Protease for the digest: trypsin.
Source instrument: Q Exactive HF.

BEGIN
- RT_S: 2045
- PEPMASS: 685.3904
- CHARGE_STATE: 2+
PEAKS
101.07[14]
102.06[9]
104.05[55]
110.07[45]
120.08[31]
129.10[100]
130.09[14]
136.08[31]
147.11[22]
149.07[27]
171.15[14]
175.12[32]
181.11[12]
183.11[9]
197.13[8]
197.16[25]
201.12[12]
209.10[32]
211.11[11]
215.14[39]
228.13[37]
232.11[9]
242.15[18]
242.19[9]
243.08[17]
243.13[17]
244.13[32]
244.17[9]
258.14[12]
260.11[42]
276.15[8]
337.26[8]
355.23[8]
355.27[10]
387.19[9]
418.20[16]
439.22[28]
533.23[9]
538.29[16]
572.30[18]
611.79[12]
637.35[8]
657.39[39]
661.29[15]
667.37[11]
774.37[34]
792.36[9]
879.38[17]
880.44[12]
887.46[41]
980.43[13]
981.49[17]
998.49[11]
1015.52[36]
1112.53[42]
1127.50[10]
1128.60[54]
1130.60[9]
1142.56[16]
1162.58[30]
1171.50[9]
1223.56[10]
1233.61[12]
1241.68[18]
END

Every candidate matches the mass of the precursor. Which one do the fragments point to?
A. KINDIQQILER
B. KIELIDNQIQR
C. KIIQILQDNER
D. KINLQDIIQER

Answer: C
Ion types: b and y; matched: 4 for A, 4 for B, 11 for C and 4 for D.

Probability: 99%
Labelled peaks: y1 (175.12); y3 (418.20); y4 (533.23); y5 (661.29); y6 (774.37); y7 (887.46); y8 (1015.52); y9 (1128.60); y10 (1241.68); b2 (242.19); b3 (355.27); y8-NH3 (998.49); b3-H2O (337.26); internal IIQ (355.23); immonium Q (101.07); immonium E (102.06)
Probable second peptide in the scan: MQMTNEVVYEK/2 at m/z 686.32, with y1 (147.11); b2 (260.11); y2 (276.15); y3 (439.22); y4 (538.29); y5 (637.35); y7 (880.44); y8 (981.49); y9 (1112.53)